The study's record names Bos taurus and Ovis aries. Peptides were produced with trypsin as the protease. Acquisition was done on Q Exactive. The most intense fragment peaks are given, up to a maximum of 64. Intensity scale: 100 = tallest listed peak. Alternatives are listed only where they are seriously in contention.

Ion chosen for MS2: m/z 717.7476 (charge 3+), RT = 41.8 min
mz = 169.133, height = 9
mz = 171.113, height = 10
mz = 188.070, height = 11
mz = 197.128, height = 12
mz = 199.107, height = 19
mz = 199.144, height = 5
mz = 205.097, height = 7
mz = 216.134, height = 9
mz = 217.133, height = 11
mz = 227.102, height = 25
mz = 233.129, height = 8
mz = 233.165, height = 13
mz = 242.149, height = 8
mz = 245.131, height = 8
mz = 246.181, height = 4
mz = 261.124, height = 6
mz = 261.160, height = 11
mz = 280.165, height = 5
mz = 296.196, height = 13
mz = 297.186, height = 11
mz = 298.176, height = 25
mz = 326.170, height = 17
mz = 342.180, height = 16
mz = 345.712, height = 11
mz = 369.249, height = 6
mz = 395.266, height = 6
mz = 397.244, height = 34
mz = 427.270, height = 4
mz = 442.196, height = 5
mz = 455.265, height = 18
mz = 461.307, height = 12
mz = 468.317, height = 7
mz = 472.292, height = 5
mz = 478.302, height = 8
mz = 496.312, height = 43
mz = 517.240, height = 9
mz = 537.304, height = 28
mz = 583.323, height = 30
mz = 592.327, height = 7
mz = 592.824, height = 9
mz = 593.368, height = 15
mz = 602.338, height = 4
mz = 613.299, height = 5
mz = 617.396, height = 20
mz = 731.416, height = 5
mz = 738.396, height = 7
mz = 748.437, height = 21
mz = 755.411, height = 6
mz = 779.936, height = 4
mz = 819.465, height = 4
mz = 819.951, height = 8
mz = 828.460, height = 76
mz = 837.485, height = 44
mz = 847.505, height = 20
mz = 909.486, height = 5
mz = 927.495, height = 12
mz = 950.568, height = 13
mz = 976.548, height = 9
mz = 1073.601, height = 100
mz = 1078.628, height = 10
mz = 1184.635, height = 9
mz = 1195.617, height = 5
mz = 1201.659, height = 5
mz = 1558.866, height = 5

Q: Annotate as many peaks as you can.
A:
246.181 → y2
461.307 → y4
617.396 → y6
748.437 → y7
847.505 → y8
976.548 → y9
1073.601 → y10
537.304 → y10++
1201.659 → y11
1558.866 → y14
779.936 → y14++
828.460 → y15++
199.107 → b2
298.176 → b3
397.244 → b4
496.312 → b5
593.368 → b6
837.485 → b8
950.568 → b9
1078.628 → b10
1184.635 → y11-NH3
592.327 → y11-H2O++
592.824 → y11-NH3++
819.951 → y15-NH3++
280.165 → b3-H2O
478.302 → b5-H2O
171.113 → a2
369.249 → a4
468.317 → a5
169.133 → internal PV-CO
197.128 → internal PV
199.144 → internal VV
216.134 → internal SK
227.102 → internal PE
233.165 → internal FL-CO
242.149 → internal LQ
261.160 → internal FL
296.196 → internal PVV
326.170 → internal PEV
342.180 → internal PPF
395.266 → internal PVVV
455.265 → internal PPFL
583.323 → internal PPFLQ
613.299 → internal PEVMGV

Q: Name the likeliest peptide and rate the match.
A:
1. TPVVVPPFLQPEVMGVSKVK [0.95]

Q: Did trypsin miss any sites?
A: Yes, 1: after K18.

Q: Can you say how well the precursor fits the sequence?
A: Calculated m/z 717.7464 implies an error of +1.7 ppm.

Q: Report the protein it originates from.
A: Beta-casein (CSN2, P02666, Bos taurus), residues 95 to 114; number of other genes with the same peptide: 1.

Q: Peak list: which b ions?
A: b2, b3, b4, b5, b6, b8, b9 and b10.